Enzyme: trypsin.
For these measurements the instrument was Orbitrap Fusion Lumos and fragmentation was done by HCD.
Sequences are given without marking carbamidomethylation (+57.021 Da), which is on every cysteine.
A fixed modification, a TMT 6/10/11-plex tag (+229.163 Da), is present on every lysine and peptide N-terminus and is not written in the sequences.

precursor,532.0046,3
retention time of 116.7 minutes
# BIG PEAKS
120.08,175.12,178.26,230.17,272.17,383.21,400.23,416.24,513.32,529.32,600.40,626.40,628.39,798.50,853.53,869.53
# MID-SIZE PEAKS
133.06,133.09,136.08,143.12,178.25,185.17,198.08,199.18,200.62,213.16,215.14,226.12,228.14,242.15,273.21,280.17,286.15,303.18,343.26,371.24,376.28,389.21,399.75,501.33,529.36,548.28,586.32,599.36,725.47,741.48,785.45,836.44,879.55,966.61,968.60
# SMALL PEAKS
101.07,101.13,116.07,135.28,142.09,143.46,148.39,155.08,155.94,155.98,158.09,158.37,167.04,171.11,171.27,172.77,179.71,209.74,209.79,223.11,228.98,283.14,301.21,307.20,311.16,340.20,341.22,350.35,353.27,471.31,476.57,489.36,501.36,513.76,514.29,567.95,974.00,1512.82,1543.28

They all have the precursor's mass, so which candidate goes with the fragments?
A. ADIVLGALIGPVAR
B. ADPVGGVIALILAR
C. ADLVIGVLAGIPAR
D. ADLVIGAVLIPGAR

The answer is D. Per candidate, the matched b and y ions number 11 for A, 3 for B, 10 for C and 17 for D.

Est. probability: 99%
Peaks accounted for: 175.12 y1, 303.18 y3, 400.23 y4, 200.62 y4^2, 513.32 y5, 626.40 y6, 725.47 y7, 853.53 y9, 966.61 y10, 301.21 b1, 416.24 b2, 529.32 b3, 628.39 b4, 741.48 b5, 798.50 b6, 869.53 b7, 968.60 b8, 158.09 y1-17, 286.15 y3-17, 383.21 y4-17, 273.21 a1, 501.33 a3, 143.12 IG-28 internal, 155.08 PG internal, 171.11 IG internal, 185.17 LV-28 internal, 213.16 LV internal, 226.12 PGA internal, 228.14 GAV internal, 242.15 IGA internal, 341.22 VIGA internal, 230.17 intact tag
Probable co-eluting peptide: LSVAPLSVLVDPR (3+, m/z 532.33): 272.17 y2, 529.36 b3, 599.36 y5, 600.40 b4, 785.45 y7